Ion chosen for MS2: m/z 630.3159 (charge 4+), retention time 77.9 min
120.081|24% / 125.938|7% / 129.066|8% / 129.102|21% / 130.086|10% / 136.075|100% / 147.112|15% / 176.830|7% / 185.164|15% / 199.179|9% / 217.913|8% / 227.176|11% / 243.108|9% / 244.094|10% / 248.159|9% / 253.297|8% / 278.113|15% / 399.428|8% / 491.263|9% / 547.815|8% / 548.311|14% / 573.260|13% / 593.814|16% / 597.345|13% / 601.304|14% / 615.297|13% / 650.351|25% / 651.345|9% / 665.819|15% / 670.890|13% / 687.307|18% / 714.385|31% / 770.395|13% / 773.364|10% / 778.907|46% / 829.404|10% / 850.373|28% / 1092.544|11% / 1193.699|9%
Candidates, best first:
* YNSQNQSNNQFVLYRITEATK [high]
Modifications: none | Chemical formula: C109H168N32O37 | Monoisotopic mass: 2517.2248 Da | Error: +3.8 ppm | Explained intensity: 39% | Bonds covered: 7 of 20 | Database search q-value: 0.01 | Observed mass: 2517.234 Da
Fragment annotation: 120.081: immonium F, 129.102: y1-H2O, 130.086: y1-NH3, 136.075: immonium Y, 147.112: y1, 248.159: y2, 278.113: b2, 491.263: y8++, 547.815: y9++, 597.345: y10++, 670.890: y11++, 1193.699: y10

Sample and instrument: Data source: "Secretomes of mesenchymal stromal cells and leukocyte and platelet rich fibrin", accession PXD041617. Organism(s): Homo sapiens. Sample conditions: material: L-PRF conditioned medium; extract: conditioned medium, 3 kDa ultrafiltration. The peptides come from proteins digested with trypsin. Acquired on LTQ Orbitrap Elite with HCD.